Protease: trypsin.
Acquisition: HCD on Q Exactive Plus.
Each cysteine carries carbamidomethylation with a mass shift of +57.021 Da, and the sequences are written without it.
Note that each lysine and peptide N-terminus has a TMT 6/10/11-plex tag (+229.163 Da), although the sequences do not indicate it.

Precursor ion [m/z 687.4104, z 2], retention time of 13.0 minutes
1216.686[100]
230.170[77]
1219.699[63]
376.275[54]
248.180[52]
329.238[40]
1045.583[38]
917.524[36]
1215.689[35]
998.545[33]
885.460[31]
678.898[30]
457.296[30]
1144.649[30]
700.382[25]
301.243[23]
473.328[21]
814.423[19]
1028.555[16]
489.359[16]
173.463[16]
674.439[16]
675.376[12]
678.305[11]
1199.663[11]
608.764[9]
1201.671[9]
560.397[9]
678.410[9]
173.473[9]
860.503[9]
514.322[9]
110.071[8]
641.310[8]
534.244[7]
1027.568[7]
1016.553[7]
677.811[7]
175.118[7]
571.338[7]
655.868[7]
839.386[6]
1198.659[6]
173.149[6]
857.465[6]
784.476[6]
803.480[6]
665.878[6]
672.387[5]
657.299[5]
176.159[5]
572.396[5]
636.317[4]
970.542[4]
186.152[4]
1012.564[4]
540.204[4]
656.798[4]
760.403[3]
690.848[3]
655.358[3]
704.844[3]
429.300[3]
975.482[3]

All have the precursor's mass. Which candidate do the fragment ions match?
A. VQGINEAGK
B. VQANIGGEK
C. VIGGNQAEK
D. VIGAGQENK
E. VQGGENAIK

Candidate E.

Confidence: very high
Identified fragments: 230.170 intact tag | 301.243 a1 | 329.238 b1 | 376.275 y1 | 429.300 a2 | 457.296 b2 | 489.359 y2 | 514.322 b3 | 560.397 y3 | 571.338 b4 | 672.387 a5 | 674.439 y4 | 678.410 precursor-H2O²⁺ | 678.898 precursor-NH3²⁺ | 700.382 b5 | 803.480 y5 | 814.423 b6 | 857.465 a7 | 860.503 y6 | 885.460 b7 | 917.524 y7 | 998.545 b8 | 1027.568 y8-H2O | 1028.555 y8-NH3 | 1045.583 y8